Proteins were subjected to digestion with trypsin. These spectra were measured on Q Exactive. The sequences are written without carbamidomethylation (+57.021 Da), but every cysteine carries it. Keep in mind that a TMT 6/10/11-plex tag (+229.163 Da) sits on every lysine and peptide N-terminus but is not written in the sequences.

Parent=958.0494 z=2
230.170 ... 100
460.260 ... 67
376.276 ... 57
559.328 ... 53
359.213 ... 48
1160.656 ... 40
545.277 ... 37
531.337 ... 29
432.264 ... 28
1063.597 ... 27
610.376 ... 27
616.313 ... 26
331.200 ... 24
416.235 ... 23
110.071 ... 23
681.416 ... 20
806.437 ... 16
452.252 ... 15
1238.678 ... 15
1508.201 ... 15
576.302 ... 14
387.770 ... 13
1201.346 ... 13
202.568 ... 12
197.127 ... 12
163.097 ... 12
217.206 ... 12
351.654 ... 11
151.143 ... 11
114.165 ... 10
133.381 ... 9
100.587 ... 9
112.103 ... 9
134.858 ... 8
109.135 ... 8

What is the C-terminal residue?
The residue is lysine (K).

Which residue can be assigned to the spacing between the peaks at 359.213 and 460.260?
The gap equals 101.047 and corresponds to threonine (T), which has a residue mass of 101.048.

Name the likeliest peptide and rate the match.
ETVPVPPEGVASFK (0.99)

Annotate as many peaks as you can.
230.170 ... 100 cleaved tag
460.260 ... 67 b2
376.276 ... 57 y1
559.328 ... 53 b3
359.213 ... 48 b1
1160.656 ... 40 y9
545.277 ... 37 n/a
531.337 ... 29 a3
432.264 ... 28 a2
1063.597 ... 27 y8
610.376 ... 27 y3
616.313 ... 26 n/a
331.200 ... 24 n/a
416.235 ... 23 n/a
110.071 ... 23 n/a
681.416 ... 20 y4
806.437 ... 16 n/a
452.252 ... 15 n/a
1238.678 ... 15 n/a
1508.201 ... 15 n/a
576.302 ... 14 n/a
387.770 ... 13 n/a
1201.346 ... 13 n/a
202.568 ... 12 n/a
197.127 ... 12 internal VP
163.097 ... 12 n/a
217.206 ... 12 n/a
351.654 ... 11 n/a
151.143 ... 11 n/a
114.165 ... 10 n/a
133.381 ... 9 n/a
100.587 ... 9 n/a
112.103 ... 9 n/a
134.858 ... 8 n/a
109.135 ... 8 n/a

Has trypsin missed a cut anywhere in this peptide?
It has none.

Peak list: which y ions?
y1, y3, y4, y8 and y9.

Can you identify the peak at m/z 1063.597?
m/z 1063.597 is labelled y8, which refers to the last 8 residues (PEGVASFK), charge 1+.